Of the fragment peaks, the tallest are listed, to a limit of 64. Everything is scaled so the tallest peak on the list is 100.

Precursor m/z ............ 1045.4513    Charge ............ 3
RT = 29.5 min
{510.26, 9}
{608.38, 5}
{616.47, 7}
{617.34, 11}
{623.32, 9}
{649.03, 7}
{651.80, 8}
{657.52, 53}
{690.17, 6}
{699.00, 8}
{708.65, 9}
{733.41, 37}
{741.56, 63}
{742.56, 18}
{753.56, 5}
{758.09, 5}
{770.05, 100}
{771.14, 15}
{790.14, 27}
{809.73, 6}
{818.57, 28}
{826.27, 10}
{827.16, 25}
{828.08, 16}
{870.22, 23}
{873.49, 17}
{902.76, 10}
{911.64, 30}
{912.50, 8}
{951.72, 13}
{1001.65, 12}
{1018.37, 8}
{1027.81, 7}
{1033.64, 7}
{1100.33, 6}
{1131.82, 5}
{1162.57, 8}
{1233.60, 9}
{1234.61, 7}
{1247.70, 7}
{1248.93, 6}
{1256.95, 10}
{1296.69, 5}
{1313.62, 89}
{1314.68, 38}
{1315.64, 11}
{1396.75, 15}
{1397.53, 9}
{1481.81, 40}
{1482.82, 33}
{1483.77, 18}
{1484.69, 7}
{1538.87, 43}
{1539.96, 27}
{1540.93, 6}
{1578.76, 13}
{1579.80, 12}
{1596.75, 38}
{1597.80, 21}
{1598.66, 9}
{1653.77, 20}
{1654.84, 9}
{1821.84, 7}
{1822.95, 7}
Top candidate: NSMHVDM[Dioxidation]ADEAYSIGPAPSQQSYLSM[Oxidation]EK
Conf.: very weak
Alternatives: NSM[Dioxidation]HVDMADEAYSIGPAPSQQSYLSM[Oxidation]EK [very weak]
Peak annotations (first sequence):
y4+	510.26
y5+ +L	623.32
y7+ +SY	873.49
y8+ +Q	1001.65
y11+ +PSQ	1313.62
y11++	657.52
y13+ +PA	1481.81
y13++	741.56
y14+ +G	1538.87
y14++	770.05
y16++ +SI	870.22
y17++ +Y	951.72
b9+	1033.64
b10+ +E	1162.57
b11+ +A	1233.60
b11++	617.34
b12+ +Y	1396.75
b12++	699.00
b14+ +SI	1596.75
b15+ +G	1653.77
b17+ +PA	1821.84
b17++	911.64
b21++	1131.82
b23++ +SY	1256.95
y11-NH3+	1296.69
y20-H2O++	1100.33
b14-H2O+	1578.76
b14-H2O++	790.14
b15-H2O++	818.57
b17-H2O++	902.76
b23-H2O++	1247.70
b11+ iso1	1234.61
y11+ iso1	1314.68
y13+ iso1	1482.82
y14+ iso1	1539.96
b14-H2O+ iso1	1579.80
b14+ iso1	1597.80
b15+ iso1	1654.84
b17+ iso1	1822.95

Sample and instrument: Sample origin: Homo sapiens. The sample: strain: HEK293T; material: cells; treatment: bait: MALAT1-targeting guide RNA; method: CARPID proximity labelling, LC-MS/MS. Proteins were digested with trypsin. Fragment masses are of low resolution, good to about 0.5 m/z.